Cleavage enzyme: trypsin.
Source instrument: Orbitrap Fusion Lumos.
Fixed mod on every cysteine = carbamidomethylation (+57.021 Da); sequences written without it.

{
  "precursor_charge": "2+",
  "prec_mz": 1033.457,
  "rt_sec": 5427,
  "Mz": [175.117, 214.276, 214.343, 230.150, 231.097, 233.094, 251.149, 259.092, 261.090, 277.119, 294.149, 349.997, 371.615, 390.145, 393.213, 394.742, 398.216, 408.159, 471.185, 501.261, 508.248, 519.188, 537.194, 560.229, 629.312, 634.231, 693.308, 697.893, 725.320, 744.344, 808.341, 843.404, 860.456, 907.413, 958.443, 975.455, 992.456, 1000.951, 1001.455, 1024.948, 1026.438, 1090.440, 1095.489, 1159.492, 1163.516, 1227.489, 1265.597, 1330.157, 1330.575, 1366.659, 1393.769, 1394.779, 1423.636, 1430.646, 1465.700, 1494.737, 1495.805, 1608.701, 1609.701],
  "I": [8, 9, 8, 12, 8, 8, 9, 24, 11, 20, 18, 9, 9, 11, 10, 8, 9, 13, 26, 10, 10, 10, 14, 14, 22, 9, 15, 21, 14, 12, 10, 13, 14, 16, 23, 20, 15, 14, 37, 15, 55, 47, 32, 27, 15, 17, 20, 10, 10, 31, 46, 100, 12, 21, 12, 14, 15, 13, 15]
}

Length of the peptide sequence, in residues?
A total of 17 residues.

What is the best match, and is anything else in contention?
EMFEVTGLHDVDQGWM(ox)R
Certainty: confident

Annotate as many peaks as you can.
| m/z | ion |
|---|---|
| 175.117 | y1 |
| 233.094 | a2 |
| 261.090 | b2 |
| 390.145 | b3-H2O |
| 408.159 | b3 |
| 519.188 | b4-H2O |
| 537.194 | b4 |
| 629.312 | y5-CH4SO |
| 693.308 | y5 |
| 808.341 | y6 |
| 843.404 | y7-CH4SO |
| 907.413 | b8 |
| 1001.455 | parent-CH4SO²⁺ |
| 1024.948 | parent-NH3²⁺ |
| 1095.489 | y9-CH4SO |
| 1159.492 | b10 |
| 1265.597 | y11-CH4SO |
| 1430.646 | y12 |
| 1465.700 | y13-CH4SO |

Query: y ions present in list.
y1, y5, y6 and y12.

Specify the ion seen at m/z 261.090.
m/z 261.090 is identified as b2, representing the first 2 residues (EM), charge 1+.